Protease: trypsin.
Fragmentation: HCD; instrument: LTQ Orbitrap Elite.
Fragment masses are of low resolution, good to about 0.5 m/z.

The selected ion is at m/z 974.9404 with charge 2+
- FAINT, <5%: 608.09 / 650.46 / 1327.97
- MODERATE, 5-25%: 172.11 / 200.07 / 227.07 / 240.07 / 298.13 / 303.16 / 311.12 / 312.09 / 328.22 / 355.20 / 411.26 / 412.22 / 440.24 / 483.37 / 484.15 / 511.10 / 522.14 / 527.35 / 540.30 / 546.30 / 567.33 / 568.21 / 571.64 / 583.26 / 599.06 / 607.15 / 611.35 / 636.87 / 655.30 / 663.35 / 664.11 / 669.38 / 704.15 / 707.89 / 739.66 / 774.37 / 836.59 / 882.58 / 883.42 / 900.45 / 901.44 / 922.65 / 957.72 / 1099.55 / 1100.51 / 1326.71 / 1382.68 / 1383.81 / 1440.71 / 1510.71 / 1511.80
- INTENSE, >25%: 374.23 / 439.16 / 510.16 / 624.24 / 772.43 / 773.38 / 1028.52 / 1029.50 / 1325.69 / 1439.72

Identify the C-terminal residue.
Arginine, i.e. R.

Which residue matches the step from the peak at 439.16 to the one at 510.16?
The match is alanine (A): gap 71.00, residue mass 71.04.

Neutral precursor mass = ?
The m/z less the proton mass (1.00728), all multiplied by 2, is 1947.866 Da.

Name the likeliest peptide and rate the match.
[Gln->pyro-Glu]-QQAQAGGPEAGAQPEGDAGAR 0.99

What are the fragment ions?
240.07,b2
303.16,y3
311.12,b3
374.23,y4
411.26,a4
439.16,b4
440.24,b4 isotope
510.16,b5
511.10,b5 isotope
546.30,y6
567.33,b6
568.21,b6 isotope
607.15,b7-NH3
624.24,b7
663.35,y14++
772.43,y8
773.38,y8 isotope
882.58,y9-H2O
883.42,y9-NH3
900.45,y9
901.44,y9 isotope
1028.52,y11
1029.50,y11 isotope
1099.55,y12
1100.51,y12 isotope
1325.69,y14
1326.71,y14 isotope
1382.68,y15
1383.81,y15 isotope
1439.72,y16
1440.71,y16 isotope
1510.71,y17
1511.80,y17 isotope

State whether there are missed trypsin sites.
Zero missed sites.

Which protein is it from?
Chaperone protein DnaK (dnaK, Q72DW8, Nitratidesulfovibrio vulgaris), residues 600 to 620.

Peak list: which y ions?
y3, y4, y6, y8, y9, y11, y12, y14, y15, y16 and y17.